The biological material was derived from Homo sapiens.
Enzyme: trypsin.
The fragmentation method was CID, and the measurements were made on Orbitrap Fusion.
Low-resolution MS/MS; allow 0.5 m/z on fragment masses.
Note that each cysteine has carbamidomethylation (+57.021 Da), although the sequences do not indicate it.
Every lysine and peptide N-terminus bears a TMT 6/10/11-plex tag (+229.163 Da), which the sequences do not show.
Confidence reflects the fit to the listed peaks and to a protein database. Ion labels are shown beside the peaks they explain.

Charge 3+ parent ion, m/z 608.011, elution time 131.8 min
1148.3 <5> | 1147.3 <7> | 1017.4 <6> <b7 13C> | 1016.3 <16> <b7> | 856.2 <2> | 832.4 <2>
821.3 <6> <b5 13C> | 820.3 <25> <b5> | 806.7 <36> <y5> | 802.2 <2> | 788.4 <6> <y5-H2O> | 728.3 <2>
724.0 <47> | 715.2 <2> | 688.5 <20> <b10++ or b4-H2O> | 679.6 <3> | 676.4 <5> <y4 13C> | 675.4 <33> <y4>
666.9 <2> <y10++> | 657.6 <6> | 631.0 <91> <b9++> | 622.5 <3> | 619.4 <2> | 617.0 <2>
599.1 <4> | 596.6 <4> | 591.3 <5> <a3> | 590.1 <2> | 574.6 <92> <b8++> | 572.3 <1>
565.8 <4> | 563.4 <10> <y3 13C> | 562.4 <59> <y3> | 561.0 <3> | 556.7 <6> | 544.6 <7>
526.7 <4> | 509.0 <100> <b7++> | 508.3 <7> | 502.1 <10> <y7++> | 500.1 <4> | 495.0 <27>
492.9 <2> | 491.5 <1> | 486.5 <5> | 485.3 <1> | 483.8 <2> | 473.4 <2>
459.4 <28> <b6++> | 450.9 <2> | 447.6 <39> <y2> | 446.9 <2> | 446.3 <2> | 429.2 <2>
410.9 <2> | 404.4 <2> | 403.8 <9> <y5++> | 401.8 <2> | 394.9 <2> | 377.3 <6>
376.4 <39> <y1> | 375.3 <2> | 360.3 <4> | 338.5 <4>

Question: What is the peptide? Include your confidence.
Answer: FLESNPVMIDAK 0.99

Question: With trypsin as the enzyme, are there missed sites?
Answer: Zero missed sites.

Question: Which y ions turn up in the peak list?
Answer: y1, y2, y3, y4, y5, y7 and y10.

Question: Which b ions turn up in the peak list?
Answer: b5, b6, b7, b8 and b9.

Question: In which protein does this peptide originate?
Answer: DNA (cytosine-5)-methyltransferase 3A (DNMT3A, Q9Y6K1), residues 772 to 783.